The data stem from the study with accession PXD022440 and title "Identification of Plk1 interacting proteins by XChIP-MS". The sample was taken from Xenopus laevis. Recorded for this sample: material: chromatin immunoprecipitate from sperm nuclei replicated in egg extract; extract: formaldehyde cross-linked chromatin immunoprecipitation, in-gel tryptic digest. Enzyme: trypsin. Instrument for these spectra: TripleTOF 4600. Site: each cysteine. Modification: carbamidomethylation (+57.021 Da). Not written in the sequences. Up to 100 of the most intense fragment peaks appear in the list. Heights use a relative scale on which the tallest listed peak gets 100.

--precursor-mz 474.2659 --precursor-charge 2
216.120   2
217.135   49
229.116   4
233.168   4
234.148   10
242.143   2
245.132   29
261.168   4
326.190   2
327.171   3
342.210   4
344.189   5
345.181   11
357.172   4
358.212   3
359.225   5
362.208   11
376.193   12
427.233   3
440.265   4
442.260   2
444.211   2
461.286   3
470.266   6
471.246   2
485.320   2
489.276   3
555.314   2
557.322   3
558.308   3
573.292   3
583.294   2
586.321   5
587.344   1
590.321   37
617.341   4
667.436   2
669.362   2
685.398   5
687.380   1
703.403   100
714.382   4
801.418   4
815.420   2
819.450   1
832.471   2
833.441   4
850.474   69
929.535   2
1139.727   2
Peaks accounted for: 217.135 is a2; 234.148 is y2; 245.132 is b2; 344.189 is y3-H2O; 345.181 is y3-NH3; 358.212 is b3; 362.208 is y3; 444.211 is internal DIQS; 470.266 is internal IDIQ; 489.276 is internal FIDI; 573.292 is y5-NH3; 586.321 is b5; 590.321 is y5; 685.398 is y6-H2O; 703.403 is y6; 714.382 is b6; 801.418 is b7; 832.471 is y7-H2O; 833.441 is y7-NH3; 850.474 is y7
Top hit: PFIDIQSK
P(correct): 99%
Modified residues: none
Explained intensity: 80%
Bonds covered: 6 of 7
Protein's organism: Xenopus laevis
Neutral mass: 946.517 Da
Residues the ladder does not order: D4-I5